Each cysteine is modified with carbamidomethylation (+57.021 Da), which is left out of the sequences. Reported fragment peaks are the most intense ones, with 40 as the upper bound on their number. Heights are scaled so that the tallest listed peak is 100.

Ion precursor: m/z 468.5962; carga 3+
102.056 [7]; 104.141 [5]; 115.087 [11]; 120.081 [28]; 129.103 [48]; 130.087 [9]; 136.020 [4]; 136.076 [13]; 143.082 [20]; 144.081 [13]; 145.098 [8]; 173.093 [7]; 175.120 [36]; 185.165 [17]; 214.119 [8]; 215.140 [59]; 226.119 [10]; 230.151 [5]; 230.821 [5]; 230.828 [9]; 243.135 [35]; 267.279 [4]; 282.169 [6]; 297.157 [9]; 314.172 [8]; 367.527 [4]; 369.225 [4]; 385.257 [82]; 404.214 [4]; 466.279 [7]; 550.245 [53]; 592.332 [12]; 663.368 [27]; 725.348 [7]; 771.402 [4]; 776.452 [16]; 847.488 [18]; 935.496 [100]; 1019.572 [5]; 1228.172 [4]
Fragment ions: 215.140 (a2); 129.103 (y1-H2O); 243.135 (b2); 663.368 (y6); 847.488 (y8); 776.452 (y7); 592.332 (y5); 130.087 (y1-NH3); 314.172 (b3); 214.119 (internal-AAA); 173.093 (y3-H2O++); 102.056 (imm(E)); 1019.572 (y10)
Matches:
1) LEAAATALATKSEK [almost certain, 99%]
Formula: C60H106N16O22; Calculated mass: 1402.7668 Da; Error: +0.0 ppm; Intensity explained: 35%; Backbone bonds with an ion: 7 of 13; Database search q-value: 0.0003; Protein match: Large ribosomal subunit protein uL4 (Rpl4, Q9D8E6); Position in protein: 354-367; Taxon: Mus musculus; Observed mass: 1402.767 Da; Order taken from the database: L1-E2, A5-T6, T10-K14

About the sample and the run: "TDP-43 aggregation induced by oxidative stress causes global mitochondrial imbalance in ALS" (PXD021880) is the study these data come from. The sample originates from Mus musculus. The protein sample was treated with trypsin for digestion. Acquired on Q Exactive HF. The software merged each recognised isotope cluster into one peak at charge 1.